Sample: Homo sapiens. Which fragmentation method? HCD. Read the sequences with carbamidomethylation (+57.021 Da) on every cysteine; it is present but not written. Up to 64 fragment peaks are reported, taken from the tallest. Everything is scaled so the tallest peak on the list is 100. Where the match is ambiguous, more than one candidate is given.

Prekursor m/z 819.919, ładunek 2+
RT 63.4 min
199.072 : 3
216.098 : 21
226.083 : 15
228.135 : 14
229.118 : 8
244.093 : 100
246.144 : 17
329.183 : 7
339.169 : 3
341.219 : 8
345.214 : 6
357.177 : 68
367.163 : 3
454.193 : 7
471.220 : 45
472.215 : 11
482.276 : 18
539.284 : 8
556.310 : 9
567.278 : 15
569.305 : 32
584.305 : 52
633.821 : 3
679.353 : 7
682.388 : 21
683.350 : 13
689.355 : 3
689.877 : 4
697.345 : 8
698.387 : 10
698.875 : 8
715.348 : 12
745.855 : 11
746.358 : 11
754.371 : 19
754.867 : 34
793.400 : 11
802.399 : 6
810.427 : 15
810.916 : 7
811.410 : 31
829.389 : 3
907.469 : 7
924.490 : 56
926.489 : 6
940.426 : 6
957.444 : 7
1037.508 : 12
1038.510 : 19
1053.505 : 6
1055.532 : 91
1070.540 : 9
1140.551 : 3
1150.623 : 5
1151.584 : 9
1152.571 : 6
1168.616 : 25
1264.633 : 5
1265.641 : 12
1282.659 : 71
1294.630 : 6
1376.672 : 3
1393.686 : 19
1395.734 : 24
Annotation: 216.098 is a2, 226.083 is b2-H2O, 228.135 is y2-H2O, 229.118 is y2-NH3, 244.093 is b2, 246.144 is y2, 329.183 is a3, 339.169 is b3-H2O, 341.219 is int(INI), 345.214 is y3, 357.177 is b3, 454.193 is b4-NH3, 471.220 is b4, 482.276 is y4, 556.310 is a5, 567.278 is b5-NH3, 569.305 is y5, 584.305 is b5, 682.388 is y6, 697.345 is b12++, 715.348 is b6, 745.855 is b13-NH3++, 746.358 is b13-NH3++ M+1, 754.371 is b13++, 754.867 is b13++ M+1, 810.916 is precursor-H2O++, 811.410 is precursor-NH3++, 829.389 is b7, 907.469 is y8-NH3, 924.490 is y8, 940.426 is b8-NH3, 957.444 is b8, 1038.510 is y9-NH3, 1053.505 is b9-NH3, 1055.532 is y9, 1070.540 is b9, 1151.584 is y10-NH3, 1168.616 is y10, 1265.641 is y11-NH3, 1282.659 is y11, 1294.630 is b11, 1376.672 is b12-NH3, 1393.686 is b12, 1395.734 is y12
Top hit: NEINIMNQLSHVNL
Probability correct: 99%
Not ruled out: none
Mods: none
Molecular formula: C69H115N21O23S
Matched intensity: 87%
Protein: Myosin light chain kinase 3 (MYLK3, Q32MK0)
Position in protein: 559-572
Neutral mass: 1637.823 Da
Order not fixed by the main ion series: N1-E2